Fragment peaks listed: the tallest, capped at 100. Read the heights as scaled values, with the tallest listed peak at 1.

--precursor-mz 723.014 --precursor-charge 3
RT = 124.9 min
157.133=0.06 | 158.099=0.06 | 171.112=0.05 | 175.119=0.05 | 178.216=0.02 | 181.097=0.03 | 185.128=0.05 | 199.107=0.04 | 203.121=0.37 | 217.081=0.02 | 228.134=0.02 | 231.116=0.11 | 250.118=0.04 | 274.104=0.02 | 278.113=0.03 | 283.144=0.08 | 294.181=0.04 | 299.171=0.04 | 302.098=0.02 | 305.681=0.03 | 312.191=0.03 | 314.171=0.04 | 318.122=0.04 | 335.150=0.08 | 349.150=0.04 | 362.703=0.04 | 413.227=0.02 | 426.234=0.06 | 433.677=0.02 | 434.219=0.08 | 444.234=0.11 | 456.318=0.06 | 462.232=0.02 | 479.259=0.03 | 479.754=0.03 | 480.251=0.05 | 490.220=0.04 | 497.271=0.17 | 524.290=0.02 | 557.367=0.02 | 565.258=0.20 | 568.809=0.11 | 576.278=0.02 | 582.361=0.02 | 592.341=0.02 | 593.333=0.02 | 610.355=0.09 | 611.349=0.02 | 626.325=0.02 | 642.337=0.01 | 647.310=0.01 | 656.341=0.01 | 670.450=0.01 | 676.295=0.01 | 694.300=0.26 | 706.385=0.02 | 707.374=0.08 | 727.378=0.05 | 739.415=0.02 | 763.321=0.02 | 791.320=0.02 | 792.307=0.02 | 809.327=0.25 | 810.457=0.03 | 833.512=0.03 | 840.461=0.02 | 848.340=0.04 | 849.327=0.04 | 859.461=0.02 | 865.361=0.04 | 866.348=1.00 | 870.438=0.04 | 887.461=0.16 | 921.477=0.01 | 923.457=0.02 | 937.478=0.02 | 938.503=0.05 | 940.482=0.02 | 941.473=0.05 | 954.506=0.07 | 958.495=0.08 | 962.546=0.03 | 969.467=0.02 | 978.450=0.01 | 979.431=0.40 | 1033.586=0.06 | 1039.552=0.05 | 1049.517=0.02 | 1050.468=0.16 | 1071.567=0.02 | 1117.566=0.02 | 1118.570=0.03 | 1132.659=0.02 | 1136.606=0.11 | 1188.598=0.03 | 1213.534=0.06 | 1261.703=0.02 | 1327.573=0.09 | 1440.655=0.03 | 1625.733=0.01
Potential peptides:
  MVPTINAINYALGN(+0.98)EMVC(+57.02)R, secure, 99%
Molecular formula: C92H151N25O29S3
Theoretical neutral mass: 2166.0272 Da
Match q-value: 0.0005
Taxon: Homo sapiens
Measured neutral mass: 2166.020 Da
Explained peaks: internal-AI-CO = 157.13, internal-LG = 171.11, y1 = 175.12, internal-PT-H2O = 181.10, internal-AI = 185.13, internal-PT = 199.11, a2 = 203.12, internal-IN = 228.13, b2 = 231.12, internal-NY-CO = 250.12, internal-NY = 278.11, internal-PTI-H2O = 294.18, internal-INA = 299.17, internal-GN(+0.98)E = 302.10, internal-PTI = 312.19, y2-NH3 = 318.12, y2 = 335.15, internal-NYA = 349.15, internal-PTIN = 426.23, y7(2+) = 433.68, y3 = 434.22, internal-AINY = 462.23, y8(2+) = 490.22, internal-PTINA = 497.27, b5-H2O = 524.29, y4 = 565.26, internal-PTINAI = 610.36, b6 = 656.34, y5-H2O = 676.30, y5 = 694.30, b7 = 727.38, y6-H2O = 791.32, y6-NH3 = 792.31, y6 = 809.33, b8 = 840.46, y7-H2O = 848.34, y7-NH3 = 849.33, y7 = 866.35, b9-NH3 = 937.48, b9 = 954.51, y8 = 979.43, y9 = 1050.47, b10 = 1117.57, b11 = 1188.60, y10 = 1213.53, y11 = 1327.57, y12 = 1440.66, y14 = 1625.73

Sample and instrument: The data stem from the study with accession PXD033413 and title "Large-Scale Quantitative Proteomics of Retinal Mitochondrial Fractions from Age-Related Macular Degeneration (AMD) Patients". The specimen is from Homo sapiens. RPE pellets freeze/thawed, differential centrifugation to organelle-enriched fraction; surfactant cocktail extraction, precipitation, on-pellet tryptic digestion; nano-LC (65 cm C18, 180 min) Orbitrap Fusion Lumos DDA, HCD, 240k MS1 (IonStar label-free). Recorded for this sample: material: retinal pigment epithelium, organelle-enriched fraction; clinical group: no AMD (Minnesota Grading System stage 1). Digestion protease: trypsin. MS/MS acquired on Orbitrap Fusion Lumos.